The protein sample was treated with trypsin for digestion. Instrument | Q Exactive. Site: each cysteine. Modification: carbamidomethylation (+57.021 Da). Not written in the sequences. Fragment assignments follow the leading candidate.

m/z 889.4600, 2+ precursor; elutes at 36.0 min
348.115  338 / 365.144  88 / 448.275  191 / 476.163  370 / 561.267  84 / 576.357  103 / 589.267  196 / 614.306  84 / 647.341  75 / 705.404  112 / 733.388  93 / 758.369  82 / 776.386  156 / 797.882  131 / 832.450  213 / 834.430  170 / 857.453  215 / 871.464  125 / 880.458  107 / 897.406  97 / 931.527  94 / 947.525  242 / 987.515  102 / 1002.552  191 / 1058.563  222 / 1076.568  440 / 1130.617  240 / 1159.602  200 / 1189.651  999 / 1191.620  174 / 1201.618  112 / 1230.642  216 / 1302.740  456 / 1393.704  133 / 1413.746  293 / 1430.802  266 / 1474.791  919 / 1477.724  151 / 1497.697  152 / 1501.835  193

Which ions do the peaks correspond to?
- y(5), 576.357
- y(6), 705.404
- y(7), 834.430
- y(8), 947.525
- y(9), 1076.568
- y(10), 1189.651
- y(11), 1302.740
- y(12), 1430.802
- y(13), 1501.835
- b(5), 589.267
- b(12), 1477.724
- y(9)-H2O, 1058.563
- precursor-H2O++, 880.458

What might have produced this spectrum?
M[+15.9949]EAQILELEEKFPGK
Reliability: confident, 99%

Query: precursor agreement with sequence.
Calculated m/z: 889.4557; error: +4.9 ppm.